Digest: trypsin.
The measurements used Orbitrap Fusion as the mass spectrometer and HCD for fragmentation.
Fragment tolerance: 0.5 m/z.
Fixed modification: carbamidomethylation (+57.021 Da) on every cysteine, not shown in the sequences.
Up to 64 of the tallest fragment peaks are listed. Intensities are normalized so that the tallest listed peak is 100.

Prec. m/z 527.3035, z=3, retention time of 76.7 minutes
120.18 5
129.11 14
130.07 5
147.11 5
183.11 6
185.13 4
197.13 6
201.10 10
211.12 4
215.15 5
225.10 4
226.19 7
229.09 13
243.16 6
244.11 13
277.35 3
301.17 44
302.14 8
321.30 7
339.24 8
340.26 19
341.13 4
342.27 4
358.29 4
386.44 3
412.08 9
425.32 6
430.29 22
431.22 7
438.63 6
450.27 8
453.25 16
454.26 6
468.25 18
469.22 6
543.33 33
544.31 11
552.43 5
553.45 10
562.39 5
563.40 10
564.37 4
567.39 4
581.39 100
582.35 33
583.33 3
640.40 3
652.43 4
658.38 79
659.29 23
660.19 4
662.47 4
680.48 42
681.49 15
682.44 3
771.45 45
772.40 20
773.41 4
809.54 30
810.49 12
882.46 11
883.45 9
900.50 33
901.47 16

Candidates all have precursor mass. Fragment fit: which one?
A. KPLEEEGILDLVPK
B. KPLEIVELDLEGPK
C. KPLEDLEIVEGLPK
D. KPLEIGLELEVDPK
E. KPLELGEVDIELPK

B, namely KPLEIVELDLEGPK. Matched ions (b and y): 8 for A, 19 for B, 8 for C, 6 for D and 6 for E.

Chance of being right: 0.99
Interpreted peaks:
y1-H2O	129.11
y1	147.11
y2	244.11
y3	301.17
b3-H2O	321.30
b3	339.24
y7 2+	386.44
y4	430.29
y4 iso1	431.22
b4-H2O	450.27
b8-NH3 2+ or b8-H2O 2+	453.25
b4	468.25
b4 iso1	469.22
y5	543.33
y5 iso1	544.31
b5-H2O	563.40
b5	581.39
b5 iso1	582.35
a6	652.43
y6	658.38
y6 iso1	659.29
b6-H2O	662.47
b6	680.48
b6 iso1	681.49
y7	771.45
y7 iso1	772.40
b7	809.54
b7 iso1	810.49
y8-H2O	882.46
y8	900.50
y8 iso1	901.47